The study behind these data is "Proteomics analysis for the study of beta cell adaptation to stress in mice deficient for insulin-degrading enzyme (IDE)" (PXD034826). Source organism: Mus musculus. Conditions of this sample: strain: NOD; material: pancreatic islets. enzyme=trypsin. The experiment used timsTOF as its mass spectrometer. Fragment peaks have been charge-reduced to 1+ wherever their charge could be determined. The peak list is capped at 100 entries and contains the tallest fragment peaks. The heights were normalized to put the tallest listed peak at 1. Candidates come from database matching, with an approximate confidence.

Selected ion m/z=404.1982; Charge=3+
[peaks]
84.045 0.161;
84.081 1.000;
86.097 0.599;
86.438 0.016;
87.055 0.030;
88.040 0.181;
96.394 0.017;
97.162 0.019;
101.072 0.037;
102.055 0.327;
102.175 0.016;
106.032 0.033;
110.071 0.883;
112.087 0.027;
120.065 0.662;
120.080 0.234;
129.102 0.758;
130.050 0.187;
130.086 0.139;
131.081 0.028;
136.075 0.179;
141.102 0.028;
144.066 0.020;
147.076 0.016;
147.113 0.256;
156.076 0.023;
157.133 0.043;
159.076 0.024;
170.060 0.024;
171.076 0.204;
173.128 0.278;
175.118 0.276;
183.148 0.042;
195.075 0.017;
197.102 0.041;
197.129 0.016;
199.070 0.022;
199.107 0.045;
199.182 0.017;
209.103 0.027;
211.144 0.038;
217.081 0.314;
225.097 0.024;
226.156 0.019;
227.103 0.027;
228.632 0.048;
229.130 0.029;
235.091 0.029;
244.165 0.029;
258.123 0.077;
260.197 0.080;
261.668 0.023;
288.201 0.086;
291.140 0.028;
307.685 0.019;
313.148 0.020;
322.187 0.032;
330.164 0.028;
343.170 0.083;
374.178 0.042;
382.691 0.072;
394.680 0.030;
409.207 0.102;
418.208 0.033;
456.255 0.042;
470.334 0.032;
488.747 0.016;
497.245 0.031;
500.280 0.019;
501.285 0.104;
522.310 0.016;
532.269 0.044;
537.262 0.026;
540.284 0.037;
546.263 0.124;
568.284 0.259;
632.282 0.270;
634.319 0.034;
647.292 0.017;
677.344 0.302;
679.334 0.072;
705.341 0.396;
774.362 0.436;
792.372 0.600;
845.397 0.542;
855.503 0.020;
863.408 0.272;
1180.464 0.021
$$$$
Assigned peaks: 120.065 is y1, 235.091 is y2, 343.170 is b3, 497.245 is b5, 568.284 is b6, 705.341 is b7, 792.372 is b8, 863.408 is b9, 488.747 is b10²⁺, 546.263 is b11²⁺, 102.055 is y1-H2O, 217.081 is y2-H2O, 330.164 is y3-H2O, 313.148 is y6-H2O²⁺, 197.102 is b2-NH3, 774.362 is b8-H2O, 845.397 is b9-H2O, 537.262 is b11-H2O²⁺, 540.284 is a6, 677.344 is a7, 131.081 is int(SA-CO), 159.076 is int(SA), 199.107 is int(EP-CO), 209.103 is int(AH), 225.097 is int(HS), 227.103 is int(EP), 84.045 is imm. E-H2O, 86.097 is imm. L/I, 88.040 is imm. D, 110.071 is imm. H, 112.087 is imm. R-NH3
Possible identities:
1. GREPGAHSALDT (0.99)
Precursor error: -0.9 ppm | Bonds covered: 8 of 11 | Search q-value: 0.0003 | Neutral mass: 1209.573 Da | Order taken from the database: G1-E3, P4-G5